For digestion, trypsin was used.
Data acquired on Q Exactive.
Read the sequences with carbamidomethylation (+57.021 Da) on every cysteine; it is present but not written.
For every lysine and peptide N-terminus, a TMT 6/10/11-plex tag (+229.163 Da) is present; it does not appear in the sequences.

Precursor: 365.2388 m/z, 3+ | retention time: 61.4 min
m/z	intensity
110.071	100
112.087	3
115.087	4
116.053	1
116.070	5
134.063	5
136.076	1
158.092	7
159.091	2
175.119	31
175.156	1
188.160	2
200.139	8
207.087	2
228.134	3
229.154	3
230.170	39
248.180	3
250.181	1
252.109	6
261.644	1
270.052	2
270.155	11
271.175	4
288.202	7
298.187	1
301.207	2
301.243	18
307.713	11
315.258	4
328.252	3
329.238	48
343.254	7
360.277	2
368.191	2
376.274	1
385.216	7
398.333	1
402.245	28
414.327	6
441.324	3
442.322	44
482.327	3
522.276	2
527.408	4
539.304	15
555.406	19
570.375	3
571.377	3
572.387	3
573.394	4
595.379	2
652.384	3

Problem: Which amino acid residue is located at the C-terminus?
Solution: R (arginine).

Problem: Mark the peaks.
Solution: 175.119: y1, 288.202: y2, 402.245: y3, 539.304: y4, 270.155: y4(2+), 652.384: y5, 329.238: b1, 442.322: b2, 555.406: b3, 158.092: y1-NH3, 271.175: y2-NH3, 385.216: y3-NH3, 522.276: y4-NH3, 261.644: y4-NH3(2+), 301.243: a1, 414.327: a2, 527.408: a3, 200.139: internal-NL-CO, 228.134: internal-NL, 252.109: internal-HN, 110.071: imm(H), 112.087: imm(R-NH3), 230.170: cleaved tag

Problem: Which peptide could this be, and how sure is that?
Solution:
1. VLLHNLR - 0.99

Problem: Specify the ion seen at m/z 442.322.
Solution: m/z: 442.322 | Ion: b2 | Description: the first 2 residues (VL), charge 1+